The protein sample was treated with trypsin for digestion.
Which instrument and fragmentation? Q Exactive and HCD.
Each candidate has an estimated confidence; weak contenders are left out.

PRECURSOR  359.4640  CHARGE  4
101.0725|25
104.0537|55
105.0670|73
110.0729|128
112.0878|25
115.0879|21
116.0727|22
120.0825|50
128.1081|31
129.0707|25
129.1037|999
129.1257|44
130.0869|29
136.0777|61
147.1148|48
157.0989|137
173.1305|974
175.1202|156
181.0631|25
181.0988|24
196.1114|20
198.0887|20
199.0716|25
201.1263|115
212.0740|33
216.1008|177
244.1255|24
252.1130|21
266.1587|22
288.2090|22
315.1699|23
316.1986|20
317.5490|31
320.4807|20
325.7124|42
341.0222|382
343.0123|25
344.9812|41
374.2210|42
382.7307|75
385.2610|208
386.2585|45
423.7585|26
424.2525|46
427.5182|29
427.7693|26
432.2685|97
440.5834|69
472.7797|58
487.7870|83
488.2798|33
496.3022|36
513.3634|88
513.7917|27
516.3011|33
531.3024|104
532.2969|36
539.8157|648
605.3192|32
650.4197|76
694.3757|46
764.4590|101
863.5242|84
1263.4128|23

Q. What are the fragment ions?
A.
| m/z | ion |
|---|---|
| 175.12 | y1 +R |
| 288.21 | y2 +L |
| 385.26 | y3 +P |
| 513.36 | y4 +K |
| 650.42 | y5 +H |
| 325.71 | y5²⁺ |
| 764.46 | y6 +N |
| 382.73 | y6²⁺ |
| 863.52 | y7 +V |
| 432.27 | y7²⁺ |
| 496.30 | y8²⁺ +Q |
| 539.82 | y9²⁺ +S |
| 157.10 | b2 +GV |
| 374.22 | y6-NH3²⁺ |
| 423.76 | y7-NH3²⁺ |
| 487.79 | y8-NH3²⁺ |
| 531.30 | y9-NH3²⁺ |
| 129.10 | a2 |
| 173.13 | int(SI-CO) |
| 198.09 | int(SQ-H2O) |
| 201.13 | int(SI) |
| 216.10 | int(SQ) |
| 252.11 | int(NH) |
| 315.17 | int(SQV) |
| 101.07 | Q immonium |
| 110.07 | H immonium |
| 112.09 | R-NH3 immonium |

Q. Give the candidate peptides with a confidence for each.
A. GVSISQVNHKPLR
Confidence: 0.99
Not ruled out: nothing close

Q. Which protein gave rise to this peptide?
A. Flotillin-1 (FLOT1, O75955), residues 413 to 425.

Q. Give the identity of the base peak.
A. The ion a2 gives the peak at m/z 129.1037; it corresponds to the first 2 residues (GV), charge 1+, minus CO.